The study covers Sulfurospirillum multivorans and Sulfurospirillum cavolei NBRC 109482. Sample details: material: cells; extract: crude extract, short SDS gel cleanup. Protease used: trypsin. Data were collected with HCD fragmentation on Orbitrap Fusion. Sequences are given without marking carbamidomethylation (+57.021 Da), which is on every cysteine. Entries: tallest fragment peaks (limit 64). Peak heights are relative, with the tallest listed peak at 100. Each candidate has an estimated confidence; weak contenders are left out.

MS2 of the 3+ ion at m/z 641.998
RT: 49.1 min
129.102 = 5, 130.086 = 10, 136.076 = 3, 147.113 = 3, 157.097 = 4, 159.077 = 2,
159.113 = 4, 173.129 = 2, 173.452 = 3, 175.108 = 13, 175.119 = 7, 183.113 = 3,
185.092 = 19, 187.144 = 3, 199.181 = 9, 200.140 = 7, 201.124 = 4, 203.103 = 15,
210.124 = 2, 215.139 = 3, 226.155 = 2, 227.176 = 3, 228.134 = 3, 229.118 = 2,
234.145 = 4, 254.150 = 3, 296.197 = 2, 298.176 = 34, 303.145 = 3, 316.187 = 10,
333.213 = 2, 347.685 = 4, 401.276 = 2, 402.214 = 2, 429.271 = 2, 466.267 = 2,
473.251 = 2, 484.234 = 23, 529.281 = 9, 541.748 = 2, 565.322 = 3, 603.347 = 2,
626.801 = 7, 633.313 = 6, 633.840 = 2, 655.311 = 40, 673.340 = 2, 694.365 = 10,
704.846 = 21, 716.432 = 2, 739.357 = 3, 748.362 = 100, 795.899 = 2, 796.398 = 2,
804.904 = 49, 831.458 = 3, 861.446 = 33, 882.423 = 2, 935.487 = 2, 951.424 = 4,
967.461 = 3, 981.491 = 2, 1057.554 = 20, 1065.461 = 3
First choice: TTLISVGGIDSADEAYRR
Confidence in the match: 99%
PTMs: none
Calculated monoisotopic mass: 1922.9698 Da
Matched intensity: 81%
Cleavages seen: 11 of 17
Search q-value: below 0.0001
Organism: Sulfurospirillum multivorans
Residues the ladder does not order: G8-I9, S11-D13, A15-R17
Peak labels:
mz,ion
175.12,y1+ +R
565.32,y4+ +AYR
694.37,y5+ +E
347.69,y5++
967.46,y8+ +SAD
484.23,y8++
541.75,y9++ +D
626.80,y11++ +GI
655.31,y12++ +G
704.85,y13++ +V
748.36,y14++ +S
804.90,y15++ +I
861.45,y16++ +L
203.10,b2+ +TT
316.19,b3+ +L
429.27,b4+ +I
1065.46,y9-NH3+
739.36,y14-H2O++
795.90,y15-H2O++
796.40,y15-NH3++
185.09,b2-H2O+
298.18,b3-H2O+
175.11,a2+
401.28,a4+
129.10,internal VG-CO
157.10,internal VG
159.08,internal SA
173.13,internal IS-CO
183.11,internal IS-H2O
187.14,internal TL-CO
199.18,internal LI-CO
201.12,internal IS
215.14,internal TL
227.18,internal LI
228.13,internal GGI
229.12,internal ID
136.08,imm(Y)